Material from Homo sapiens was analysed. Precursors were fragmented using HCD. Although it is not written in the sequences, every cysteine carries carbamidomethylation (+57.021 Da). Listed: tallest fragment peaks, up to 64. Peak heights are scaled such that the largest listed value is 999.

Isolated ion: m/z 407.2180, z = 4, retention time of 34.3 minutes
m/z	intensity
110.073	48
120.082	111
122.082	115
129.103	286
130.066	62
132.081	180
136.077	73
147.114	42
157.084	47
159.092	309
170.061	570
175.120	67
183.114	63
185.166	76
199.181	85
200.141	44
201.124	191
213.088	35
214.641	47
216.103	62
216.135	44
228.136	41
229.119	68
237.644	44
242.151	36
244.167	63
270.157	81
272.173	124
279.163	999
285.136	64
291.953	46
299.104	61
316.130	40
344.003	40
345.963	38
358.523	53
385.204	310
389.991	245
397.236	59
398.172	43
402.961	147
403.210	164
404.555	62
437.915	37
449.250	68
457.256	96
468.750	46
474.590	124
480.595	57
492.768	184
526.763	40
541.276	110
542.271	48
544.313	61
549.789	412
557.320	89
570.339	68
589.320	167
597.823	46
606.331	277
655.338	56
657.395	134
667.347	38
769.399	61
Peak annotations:
159.092,Imm-W
175.120,y(1)
200.141,int. IN-CO
201.124,int. EV-CO
213.088,int. PD
214.641,y(3) 2+
216.135,int. SK
228.136,int. IN
229.119,int. EV
270.157,y(4)-H2O 2+
272.173,y(2)
279.163,y(4) 2+
316.130,b(2)
385.204,y(6) 2+
402.961,prec-NH3 4+
403.210,prec-NH3 4+ M+1
404.555,y(10) 3+
449.250,y(7) 2+
468.750,b(8)-H2O 2+
480.595,y(12) 3+
492.768,y(8) 2+
526.763,b(9)-NH3 2+
541.276,y(9)-NH3 2+
549.789,y(9) 2+
557.320,y(4)
597.823,y(10)-NH3 2+
606.331,y(10) 2+
769.399,y(6)
Putative IDs:
* WEVINSKPDERPR [high, 99%]
PTMs: none
Elemental formula: C71H112N22O22
Calculated monoisotopic mass: 1624.8322 Da
Precursor mass error: +6.6 ppm
Bond coverage: 11 of 12
Species: Homo sapiens
Stretches of unproven order: P8-D9